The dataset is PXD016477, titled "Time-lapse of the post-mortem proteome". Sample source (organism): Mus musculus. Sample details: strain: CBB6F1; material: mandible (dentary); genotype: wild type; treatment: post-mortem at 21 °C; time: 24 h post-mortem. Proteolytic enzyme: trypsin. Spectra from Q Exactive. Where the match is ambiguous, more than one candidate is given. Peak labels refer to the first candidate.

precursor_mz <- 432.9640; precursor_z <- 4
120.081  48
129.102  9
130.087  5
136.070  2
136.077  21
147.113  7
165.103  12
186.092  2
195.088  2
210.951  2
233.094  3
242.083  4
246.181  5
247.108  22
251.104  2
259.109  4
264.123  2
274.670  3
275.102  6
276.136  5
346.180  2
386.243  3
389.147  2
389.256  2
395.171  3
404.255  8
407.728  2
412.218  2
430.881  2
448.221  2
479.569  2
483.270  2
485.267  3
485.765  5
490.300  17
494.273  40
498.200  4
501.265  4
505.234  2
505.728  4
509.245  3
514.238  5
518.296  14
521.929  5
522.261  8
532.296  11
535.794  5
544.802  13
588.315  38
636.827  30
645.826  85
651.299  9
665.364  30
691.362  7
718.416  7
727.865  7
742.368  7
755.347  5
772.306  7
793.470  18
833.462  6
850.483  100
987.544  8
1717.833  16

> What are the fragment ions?
147.113 = y1, 246.181 = y2, 404.255 = y4, 518.296 = y5, 665.364 = y6, 793.470 = y7, 850.483 = y8, 987.544 = y9, 494.273 = y9 2+, 544.802 = y10 2+, 588.315 = y11 2+, 645.826 = y12 2+, 430.881 = y12 3+, 276.136 = b2, 129.102 = y1-H2O, 130.087 = y1-NH3, 386.243 = y4-H2O, 501.265 = y5-NH3, 833.462 = y8-NH3, 485.267 = y9-H2O 2+, 485.765 = y9-NH3 2+, 535.794 = y10-H2O 2+, 636.827 = y12-H2O 2+, 259.109 = b2-NH3, 195.088 = internal HG, 120.081 = immonium F, 136.077 = immonium Y

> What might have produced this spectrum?
FQYDSTHGKFNGTVK
P(correct): 99%
Could also be: -

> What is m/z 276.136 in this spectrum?
The ion at m/z 276.136 is b2, corresponding to the first 2 residues (FQ), charge 1+.

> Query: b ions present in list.
b2.